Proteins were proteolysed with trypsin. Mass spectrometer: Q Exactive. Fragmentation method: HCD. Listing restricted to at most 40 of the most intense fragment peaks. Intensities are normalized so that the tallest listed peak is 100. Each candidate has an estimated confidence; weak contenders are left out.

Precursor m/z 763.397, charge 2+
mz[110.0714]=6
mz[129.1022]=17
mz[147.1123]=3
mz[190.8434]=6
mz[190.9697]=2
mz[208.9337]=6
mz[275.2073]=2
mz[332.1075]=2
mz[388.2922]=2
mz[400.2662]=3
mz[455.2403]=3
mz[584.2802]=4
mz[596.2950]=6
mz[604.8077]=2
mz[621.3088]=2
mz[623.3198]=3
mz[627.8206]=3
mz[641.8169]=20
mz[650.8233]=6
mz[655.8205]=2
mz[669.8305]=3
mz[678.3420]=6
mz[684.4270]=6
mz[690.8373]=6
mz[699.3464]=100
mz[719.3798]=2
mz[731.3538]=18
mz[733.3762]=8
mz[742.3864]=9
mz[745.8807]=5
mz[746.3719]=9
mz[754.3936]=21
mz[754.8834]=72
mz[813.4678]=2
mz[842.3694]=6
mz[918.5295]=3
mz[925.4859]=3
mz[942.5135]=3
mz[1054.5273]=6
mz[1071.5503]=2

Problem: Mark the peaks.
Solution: precursor-NH3++ at 754.88 | precursor-H2O++ at 754.39 | b10++ at 641.82 | y1-H2O at 129.10 | y8-NH3 at 1054.53 | y5 at 684.43 | y9-NH3++ at 596.30 | b7 at 842.37 | H immonium at 110.07 | y10++ at 678.34 | b5 at 584.28 | b4 at 455.24 | y3 at 400.27 | y7 at 942.51 | y10-NH3++ at 669.83 | y1 at 147.11 | y7-NH3 at 925.49 | y9++ at 604.81 | y6 at 813.47 | y8 at 1071.55

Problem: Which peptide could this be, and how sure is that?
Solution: AVFHEEEQRRPK
Assignment confidence: 99%

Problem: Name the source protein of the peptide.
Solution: AP-3 complex subunit delta-1 (AP3D1, O14617), residues 643 to 654.

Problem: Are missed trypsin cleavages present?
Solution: Yes; the enzyme missed 1, after R9.

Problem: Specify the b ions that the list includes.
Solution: b4, b5, b7 and b10.